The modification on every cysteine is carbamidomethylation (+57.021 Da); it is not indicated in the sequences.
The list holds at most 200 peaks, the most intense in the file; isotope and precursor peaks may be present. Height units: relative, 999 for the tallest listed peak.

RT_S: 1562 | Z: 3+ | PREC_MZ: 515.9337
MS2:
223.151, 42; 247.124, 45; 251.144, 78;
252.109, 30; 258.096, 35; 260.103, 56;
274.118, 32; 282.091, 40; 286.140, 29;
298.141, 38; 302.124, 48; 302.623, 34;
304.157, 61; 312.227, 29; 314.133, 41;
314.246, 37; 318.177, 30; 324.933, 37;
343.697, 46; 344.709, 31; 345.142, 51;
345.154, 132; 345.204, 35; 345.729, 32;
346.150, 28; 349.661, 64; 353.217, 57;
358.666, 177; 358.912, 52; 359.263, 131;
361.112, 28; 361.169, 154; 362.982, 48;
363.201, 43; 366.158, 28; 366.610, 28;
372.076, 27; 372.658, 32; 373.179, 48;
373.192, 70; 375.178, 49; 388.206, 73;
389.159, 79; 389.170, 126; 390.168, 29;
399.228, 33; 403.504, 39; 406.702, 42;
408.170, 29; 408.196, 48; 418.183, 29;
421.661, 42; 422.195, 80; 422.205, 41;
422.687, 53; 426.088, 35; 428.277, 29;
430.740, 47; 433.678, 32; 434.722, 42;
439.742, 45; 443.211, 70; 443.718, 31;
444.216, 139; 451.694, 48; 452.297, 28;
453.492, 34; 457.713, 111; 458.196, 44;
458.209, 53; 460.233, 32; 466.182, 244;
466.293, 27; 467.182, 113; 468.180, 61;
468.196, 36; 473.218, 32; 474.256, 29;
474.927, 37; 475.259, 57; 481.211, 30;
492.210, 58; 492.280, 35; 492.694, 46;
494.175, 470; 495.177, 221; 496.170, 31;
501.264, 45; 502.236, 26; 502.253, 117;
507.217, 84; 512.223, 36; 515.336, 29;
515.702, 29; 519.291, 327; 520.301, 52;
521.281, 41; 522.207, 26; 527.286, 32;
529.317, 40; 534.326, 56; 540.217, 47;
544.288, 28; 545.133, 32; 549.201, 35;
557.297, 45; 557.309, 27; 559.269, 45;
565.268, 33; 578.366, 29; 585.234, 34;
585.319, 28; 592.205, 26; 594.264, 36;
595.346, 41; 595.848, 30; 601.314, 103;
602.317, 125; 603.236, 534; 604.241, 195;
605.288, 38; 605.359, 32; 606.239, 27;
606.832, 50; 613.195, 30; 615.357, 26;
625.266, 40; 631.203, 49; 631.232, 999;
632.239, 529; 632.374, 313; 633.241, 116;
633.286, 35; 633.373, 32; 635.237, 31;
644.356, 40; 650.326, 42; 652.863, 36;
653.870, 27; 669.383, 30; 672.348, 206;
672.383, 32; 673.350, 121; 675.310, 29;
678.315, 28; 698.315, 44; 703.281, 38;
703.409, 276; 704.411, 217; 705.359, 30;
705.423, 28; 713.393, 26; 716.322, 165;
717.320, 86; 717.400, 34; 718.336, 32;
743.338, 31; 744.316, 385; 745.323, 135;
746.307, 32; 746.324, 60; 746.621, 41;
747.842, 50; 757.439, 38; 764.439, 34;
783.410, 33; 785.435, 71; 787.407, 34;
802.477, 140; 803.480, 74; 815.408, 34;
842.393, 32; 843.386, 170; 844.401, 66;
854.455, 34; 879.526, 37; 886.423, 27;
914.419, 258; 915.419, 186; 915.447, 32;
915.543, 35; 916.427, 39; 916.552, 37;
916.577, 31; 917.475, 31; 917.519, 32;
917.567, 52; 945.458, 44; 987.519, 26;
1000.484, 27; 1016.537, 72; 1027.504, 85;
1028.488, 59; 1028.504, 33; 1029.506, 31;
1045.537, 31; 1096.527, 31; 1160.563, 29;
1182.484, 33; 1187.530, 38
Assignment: (pyro)-EMGGHHIVALCVLK (confidence 65%) / (pyro)-EMGGHHLVALCVLK (confidence 5%)
The sequence fits with Ile and with Leu.
Labelled peaks (best match): 252.109: internal-GGH, 260.103: internal-CV, 274.118: internal-LC, 282.091: b3-H2O, 343.697: y6-NH3++, 345.154: internal-ALC, 359.263: y3, 372.658: b7++, 388.206: internal-HHI, 422.195: b8++, 457.713: b9++, 466.182: a5, 467.182: a5 isotope, 468.180: a5 2nd isotope, 494.175: b5, 495.177: b5 isotope, 519.291: y4, 594.264: b11++, 595.346: y10++, 595.848: y10++ isotope, 603.236: a6, 604.241: a6 isotope, 631.232: b6, 632.239: b6 isotope, 632.374: y5, 633.241: b6 2nd isotope, 633.373: y5 isotope, 703.409: y6, 704.411: y6 isotope, 716.322: a7, 717.320: a7 isotope, 744.316: b7, 745.323: b7 isotope, 746.324: b7 2nd isotope, 802.477: y7, 803.480: y7 isotope, 843.386: b8, 886.423: a9, 914.419: b9, 915.419: b9 isotope, 916.427: b9 2nd isotope, 1027.504: b10, 1028.504: b10 isotope, 1029.506: b10 2nd isotope, 1187.530: b11

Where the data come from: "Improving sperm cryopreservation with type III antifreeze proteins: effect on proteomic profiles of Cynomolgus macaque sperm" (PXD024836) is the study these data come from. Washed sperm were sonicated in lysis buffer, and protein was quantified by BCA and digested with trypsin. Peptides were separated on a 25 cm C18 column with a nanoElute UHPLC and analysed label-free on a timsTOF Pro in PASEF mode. Proteins were subjected to digestion with trypsin. The spectra were recorded on timsTOF Pro.